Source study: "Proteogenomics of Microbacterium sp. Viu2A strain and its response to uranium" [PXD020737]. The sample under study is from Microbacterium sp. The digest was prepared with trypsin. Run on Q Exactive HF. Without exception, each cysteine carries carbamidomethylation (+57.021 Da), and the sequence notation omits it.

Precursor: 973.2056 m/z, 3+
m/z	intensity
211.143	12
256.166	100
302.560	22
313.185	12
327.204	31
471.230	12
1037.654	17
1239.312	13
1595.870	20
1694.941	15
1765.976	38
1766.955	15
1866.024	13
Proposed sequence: AALAQGADLEIVAVNDLTDNKTLAHLLK
Confidence in the match: about even, 60%
Other possibilities: other - about even, 40%
Neutral mass: 2916.595 Da
Fragment assignments: b3 (256.166), internal LAQ (313.185), b4 (327.204), y9 (1037.654), y14 (1595.870), y15 (1694.941), y16 (1765.976)